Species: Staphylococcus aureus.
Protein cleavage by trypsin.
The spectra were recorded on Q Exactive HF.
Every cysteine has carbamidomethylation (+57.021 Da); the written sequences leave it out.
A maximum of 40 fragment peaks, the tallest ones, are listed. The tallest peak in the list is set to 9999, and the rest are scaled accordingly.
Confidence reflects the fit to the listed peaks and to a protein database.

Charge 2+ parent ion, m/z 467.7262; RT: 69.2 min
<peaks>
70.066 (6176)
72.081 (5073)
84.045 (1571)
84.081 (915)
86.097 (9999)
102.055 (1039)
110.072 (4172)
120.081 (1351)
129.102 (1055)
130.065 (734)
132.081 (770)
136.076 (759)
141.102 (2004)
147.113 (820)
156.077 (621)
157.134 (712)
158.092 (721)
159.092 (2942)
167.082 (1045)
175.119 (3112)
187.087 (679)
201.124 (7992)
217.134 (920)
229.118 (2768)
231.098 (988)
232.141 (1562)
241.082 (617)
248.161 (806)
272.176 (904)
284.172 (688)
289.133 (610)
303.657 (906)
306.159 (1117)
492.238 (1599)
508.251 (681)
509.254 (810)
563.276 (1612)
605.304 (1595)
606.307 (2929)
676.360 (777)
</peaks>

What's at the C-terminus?
R (arginine).

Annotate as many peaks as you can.
84.045	immonium E-H2O
86.097	immonium L/I
102.055	a1
158.092	y1-NH3
159.092	immonium W
175.119	y1
231.098	a2
241.082	b2-H2O
289.133	y2-NH3
306.159	y2
492.238	y3
563.276	y4
676.360	y5

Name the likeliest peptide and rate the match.
EELAWMR (99%)

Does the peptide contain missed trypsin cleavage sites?
It has none.

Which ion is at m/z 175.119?
The peak at m/z 175.119 comes from y1, that is, the last residue (R), charge 1+.

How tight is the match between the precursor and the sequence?
The expected m/z is 467.7262, making the error 0.0 ppm.

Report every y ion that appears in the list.
y1, y2, y3, y4 and y5.